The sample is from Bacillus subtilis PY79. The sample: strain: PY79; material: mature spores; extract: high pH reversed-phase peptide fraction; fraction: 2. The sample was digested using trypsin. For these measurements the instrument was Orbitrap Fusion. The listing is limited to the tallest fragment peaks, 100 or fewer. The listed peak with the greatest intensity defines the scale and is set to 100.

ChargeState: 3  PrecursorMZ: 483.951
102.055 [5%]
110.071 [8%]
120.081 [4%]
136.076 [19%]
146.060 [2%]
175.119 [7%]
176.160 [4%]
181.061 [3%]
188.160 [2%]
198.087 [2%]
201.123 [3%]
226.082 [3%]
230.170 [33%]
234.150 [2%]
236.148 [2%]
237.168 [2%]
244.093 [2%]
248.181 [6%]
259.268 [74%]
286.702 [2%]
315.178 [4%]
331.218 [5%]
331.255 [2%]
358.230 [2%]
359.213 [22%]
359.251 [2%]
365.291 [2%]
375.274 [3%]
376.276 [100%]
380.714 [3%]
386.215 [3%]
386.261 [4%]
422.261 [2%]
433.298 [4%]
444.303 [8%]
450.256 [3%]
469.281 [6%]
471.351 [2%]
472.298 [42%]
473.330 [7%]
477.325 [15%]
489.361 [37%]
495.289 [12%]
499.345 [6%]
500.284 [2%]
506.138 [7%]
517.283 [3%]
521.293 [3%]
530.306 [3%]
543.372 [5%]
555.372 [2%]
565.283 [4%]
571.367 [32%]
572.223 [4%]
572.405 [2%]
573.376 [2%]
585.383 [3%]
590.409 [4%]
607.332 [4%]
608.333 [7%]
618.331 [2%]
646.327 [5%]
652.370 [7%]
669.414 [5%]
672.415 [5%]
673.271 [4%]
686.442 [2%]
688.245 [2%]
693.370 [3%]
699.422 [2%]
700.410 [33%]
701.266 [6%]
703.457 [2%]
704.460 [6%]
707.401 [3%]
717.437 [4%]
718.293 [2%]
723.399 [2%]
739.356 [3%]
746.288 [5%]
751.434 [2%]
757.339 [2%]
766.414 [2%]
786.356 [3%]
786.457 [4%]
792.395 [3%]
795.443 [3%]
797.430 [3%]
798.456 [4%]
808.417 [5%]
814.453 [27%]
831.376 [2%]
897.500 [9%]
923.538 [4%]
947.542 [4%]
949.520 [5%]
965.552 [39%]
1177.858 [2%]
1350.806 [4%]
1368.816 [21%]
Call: [+229.1629]-EIVENM[+15.9949]IK[+229.1629]
Chance of being right: 0.99
Monoisotopic mass: 1448.8314 Da; Intensity explained: 45%; Backbone bonds with an ion: 7 of 7; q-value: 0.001; Taxon: Bacillus subtilis; Order not shown by the fragments: none
Annotation:
m/z 376.276: y1
m/z 489.361: y2
m/z 359.213: b1
m/z 472.298: b2
m/z 571.367: b3
m/z 700.410: b4
m/z 814.453: b5
m/z 359.251: y1-NH3
m/z 471.351: y2-H2O
m/z 686.442: y4-CH4SO
m/z 797.430: b5-NH3
m/z 331.218: a1
m/z 444.303: a2
m/z 543.372: a3
m/z 672.415: a4
m/z 786.457: a5
m/z 102.055: E immonium
m/z 230.170: whole tag